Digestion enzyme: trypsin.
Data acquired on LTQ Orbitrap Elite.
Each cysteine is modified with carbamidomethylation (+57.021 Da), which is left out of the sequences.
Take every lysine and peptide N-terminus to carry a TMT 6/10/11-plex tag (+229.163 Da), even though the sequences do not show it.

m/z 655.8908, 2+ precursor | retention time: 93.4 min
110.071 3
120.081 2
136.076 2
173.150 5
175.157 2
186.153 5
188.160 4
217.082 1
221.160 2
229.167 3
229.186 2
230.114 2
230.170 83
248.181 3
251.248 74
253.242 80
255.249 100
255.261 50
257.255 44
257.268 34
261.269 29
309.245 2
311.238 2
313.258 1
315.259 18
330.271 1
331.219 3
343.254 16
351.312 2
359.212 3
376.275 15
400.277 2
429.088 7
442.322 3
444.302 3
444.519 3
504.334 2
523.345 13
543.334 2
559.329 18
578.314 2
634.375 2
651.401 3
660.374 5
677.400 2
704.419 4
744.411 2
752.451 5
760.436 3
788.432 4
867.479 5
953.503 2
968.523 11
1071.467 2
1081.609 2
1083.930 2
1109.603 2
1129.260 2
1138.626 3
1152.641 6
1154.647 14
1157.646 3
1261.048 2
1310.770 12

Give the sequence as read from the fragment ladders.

Precursor at m/z 655.8908 and 2+, hence neutral mass 1309.767 Da.

For the y series, read from the C-terminus and start from water plus a proton (19.018):
y1 376.275: +357.257 = K(+229.16)
y2 523.345: +147.070 = F
y3 651.401: +128.056 = Q
y4 752.451: +101.050 = T
y5 867.479: +115.028 = D
y6 968.523: +101.044 = T
Delta mass, final y ion to intact peptide (MH+): 342.25 = L/I with the terminal +229.16

Beginning at a proton (1.007), read the b ions from the N-terminus:
b1 343.254: +342.247 = L/I with the terminal +229.16
b2 444.302: +101.048 = T
b3 559.329: +115.027 = D
b4 660.374: +101.045 = T
b5 788.432: +128.058 = Q
Delta (MH+ - H2O - last b): 504.33 = perhaps F + K(+229.16) (order unknown)

The sequence assigned to this spectrum is ITDTQFK, and its computed mass is 1309.765 Da. The masses do not tell L from I, so that choice is not read from the ladders.

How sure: 0.99
Interpreted peaks: 376.275 is y1 +K; 523.345 is y2 +F; 651.401 is y3 +Q; 752.451 is y4 +T; 867.479 is y5 +D; 968.523 is y6 +T; 343.254 is b1 +I; 444.302 is b2 +T; 559.329 is b3 +D; 660.374 is b4 +T; 788.432 is b5 +Q; 634.375 is y3-NH3; 315.259 is a1; 760.436 is a5; 1310.770 is parent; 120.081 is Imm-F; 230.170 is cleaved tag